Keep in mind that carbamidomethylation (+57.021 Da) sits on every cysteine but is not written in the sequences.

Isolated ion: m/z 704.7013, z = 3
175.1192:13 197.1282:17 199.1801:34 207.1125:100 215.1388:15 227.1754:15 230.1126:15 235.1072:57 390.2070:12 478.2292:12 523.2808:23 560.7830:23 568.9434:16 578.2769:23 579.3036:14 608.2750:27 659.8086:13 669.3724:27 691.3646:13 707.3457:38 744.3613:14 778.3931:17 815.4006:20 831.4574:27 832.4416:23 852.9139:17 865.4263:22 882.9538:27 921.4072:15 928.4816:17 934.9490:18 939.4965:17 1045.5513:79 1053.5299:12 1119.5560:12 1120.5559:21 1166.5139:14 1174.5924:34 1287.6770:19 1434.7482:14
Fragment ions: 1045.5513 y_9, 523.2808 y_9^2, 1174.5924 y_10, 1287.6770 y_11, 1434.7482 y_12, 882.9538 y_15^2, 939.4965 y_16^2, 235.1072 b_2, 207.1125 a_2, 197.1282 internal IT-H2O, 215.1388 internal IT, 230.1126 internal TQ, 478.2292 internal TTQF
Best match: SFITTQFIEPSQESEIKK [0.90]
Modified residues: none | Molecular formula: C95H150N22O32 | Monoisotopic mass: 2111.0787 Da | Explained intensity: 45% | Order taken from the database: S1-F2, T4-Q6, P10-K18

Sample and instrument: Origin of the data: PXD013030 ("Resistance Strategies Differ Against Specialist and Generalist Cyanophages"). Recorded for this sample: organism: Synechococcus; treatment: uninfected. Digestion protease: trypsin. How were the spectra acquired? On Q Exactive, using HCD.